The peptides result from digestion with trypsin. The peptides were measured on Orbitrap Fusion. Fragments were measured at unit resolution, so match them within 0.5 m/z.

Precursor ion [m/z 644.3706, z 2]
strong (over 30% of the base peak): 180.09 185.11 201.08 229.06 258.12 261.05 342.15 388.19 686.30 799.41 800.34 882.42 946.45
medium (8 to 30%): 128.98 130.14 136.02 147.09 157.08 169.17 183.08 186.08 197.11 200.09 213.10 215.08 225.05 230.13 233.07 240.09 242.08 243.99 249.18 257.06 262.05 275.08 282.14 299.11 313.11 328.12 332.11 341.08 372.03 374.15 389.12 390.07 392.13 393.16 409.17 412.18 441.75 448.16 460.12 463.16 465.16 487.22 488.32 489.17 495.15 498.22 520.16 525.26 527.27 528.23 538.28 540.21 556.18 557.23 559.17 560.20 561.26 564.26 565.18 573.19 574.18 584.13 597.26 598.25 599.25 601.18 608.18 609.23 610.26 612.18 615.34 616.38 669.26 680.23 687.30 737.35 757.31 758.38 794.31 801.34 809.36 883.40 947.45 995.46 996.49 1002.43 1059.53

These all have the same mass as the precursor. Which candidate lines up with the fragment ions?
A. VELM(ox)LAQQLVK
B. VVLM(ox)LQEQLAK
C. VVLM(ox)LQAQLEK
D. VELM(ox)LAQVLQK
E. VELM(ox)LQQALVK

Chosen: D (VELM(ox)LAQVLQK).

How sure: 99%
Identified fragments:
| m/z | ion |
|---|---|
| 128.98 | y1-H2O |
| 147.09 | y1 |
| 201.08 | a2 |
| 229.06 | b2 |
| 257.06 | y2-H2O |
| 275.08 | y2 |
| 342.15 | b3 |
| 388.19 | y3 |
| 389.12 | y3 13C |
| 487.22 | y4 |
| 488.32 | y4 13C |
| 489.17 | b4 |
| 598.25 | y5-NH3 |
| 615.34 | y5 |
| 616.38 | y5 13C |
| 669.26 | y6-NH3 |
| 686.30 | y6 |
| 687.30 | y6 13C |
| 799.41 | y7 |
| 800.34 | y7 13C |
| 882.42 | b8-H2O |
| 946.45 | y8 |
| 947.45 | y8 13C |
| 995.46 | b9-H2O |
| 1059.53 | y9 |